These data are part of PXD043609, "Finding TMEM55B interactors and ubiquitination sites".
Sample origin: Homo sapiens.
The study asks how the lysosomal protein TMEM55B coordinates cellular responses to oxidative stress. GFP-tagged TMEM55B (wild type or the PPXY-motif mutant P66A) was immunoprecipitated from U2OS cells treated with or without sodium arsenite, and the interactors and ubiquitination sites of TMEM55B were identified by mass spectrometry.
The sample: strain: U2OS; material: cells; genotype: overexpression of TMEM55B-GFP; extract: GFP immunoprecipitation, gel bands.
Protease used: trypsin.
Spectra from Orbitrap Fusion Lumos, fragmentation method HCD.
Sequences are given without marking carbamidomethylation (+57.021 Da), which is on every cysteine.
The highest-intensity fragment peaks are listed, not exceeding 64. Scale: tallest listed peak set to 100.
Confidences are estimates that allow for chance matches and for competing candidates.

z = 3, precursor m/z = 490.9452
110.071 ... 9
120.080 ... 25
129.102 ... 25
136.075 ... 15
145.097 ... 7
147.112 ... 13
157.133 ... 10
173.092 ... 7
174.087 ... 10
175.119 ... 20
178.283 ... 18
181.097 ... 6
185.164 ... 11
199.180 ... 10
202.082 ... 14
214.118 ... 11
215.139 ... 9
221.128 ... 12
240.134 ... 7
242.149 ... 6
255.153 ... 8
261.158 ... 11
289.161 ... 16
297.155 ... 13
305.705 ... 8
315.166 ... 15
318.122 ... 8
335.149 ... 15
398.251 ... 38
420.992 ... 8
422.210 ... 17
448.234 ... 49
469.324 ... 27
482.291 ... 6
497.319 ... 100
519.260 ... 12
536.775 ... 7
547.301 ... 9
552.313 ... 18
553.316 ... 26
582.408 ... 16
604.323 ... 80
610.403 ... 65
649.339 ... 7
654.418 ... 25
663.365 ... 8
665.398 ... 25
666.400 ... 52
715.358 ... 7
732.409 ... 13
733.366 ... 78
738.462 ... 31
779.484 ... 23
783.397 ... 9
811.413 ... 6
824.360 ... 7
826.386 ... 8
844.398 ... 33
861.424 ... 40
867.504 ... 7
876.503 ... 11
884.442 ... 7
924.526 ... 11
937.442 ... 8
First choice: RLQVLQEGVLCR
Posterior probability: 0.99
Formula: C62H111N21O18S
Calculated mass: 1469.8137 Da
Share of listed intensity explained: 54%
Backbone bonds with an ion: 9 of 11
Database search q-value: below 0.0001
Organism: Homo sapiens
Precursor neutral mass: 1469.814 Da
Stretches of unproven order: R1-Q3
Identified fragments:
y1: 175.12
LQ internal: 242.15
b5²⁺: 305.71
y2-NH3: 318.12
y2: 335.15
b3: 398.25
y7-H2O²⁺: 422.21
y3: 448.23
a4: 469.32
b4: 497.32
y4: 547.30
a5: 582.41
y5: 604.32
b5: 610.40
y6-H2O: 715.36
y6: 733.37
b6: 738.46
y7-NH3: 844.40
y7: 861.42
b7: 867.50
b8: 924.53